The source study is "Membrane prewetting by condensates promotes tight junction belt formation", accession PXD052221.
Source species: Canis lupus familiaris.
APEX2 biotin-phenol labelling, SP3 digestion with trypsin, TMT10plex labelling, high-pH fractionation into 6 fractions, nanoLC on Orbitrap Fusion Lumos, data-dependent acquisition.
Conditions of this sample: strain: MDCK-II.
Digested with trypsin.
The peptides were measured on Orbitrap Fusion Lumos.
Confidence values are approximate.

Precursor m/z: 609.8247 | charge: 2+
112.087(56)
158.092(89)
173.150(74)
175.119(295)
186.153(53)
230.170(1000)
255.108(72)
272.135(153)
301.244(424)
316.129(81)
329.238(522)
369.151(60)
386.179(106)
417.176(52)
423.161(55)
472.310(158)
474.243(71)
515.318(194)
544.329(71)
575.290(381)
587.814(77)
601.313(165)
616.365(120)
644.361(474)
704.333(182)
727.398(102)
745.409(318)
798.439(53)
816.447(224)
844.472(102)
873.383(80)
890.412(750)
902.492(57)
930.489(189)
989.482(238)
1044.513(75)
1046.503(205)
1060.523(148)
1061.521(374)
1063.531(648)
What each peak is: 175.119 y1, 474.243 y4, 575.290 y5, 704.333 y6, 890.412 y7, 329.238 b1, 515.318 b2, 644.361 b3, 745.409 b4, 816.447 b5, 930.489 b6, 158.092 y1-NH3, 272.135 y2-NH3, 386.179 y3-NH3, 873.383 y7-NH3, 727.398 b4-H2O, 798.439 b5-H2O, 301.244 a1, 616.365 a3, 902.492 a6, 601.313 parent-NH3^2+, 316.129 WE internal, 417.176 WET internal, 112.087 Imm-R-NH3, 230.170 cleaved tag
Ranking:
1. (+229.16)-VWETANNR	99%
Mods: a TMT 6/10/11-plex tag on the N-terminus
Molecular formula: C50[13C]4H84N15[15N]O16
Precursor error: -0.6 ppm
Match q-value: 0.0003
Observed mass: 1217.635 Da
Stretches of unproven order: none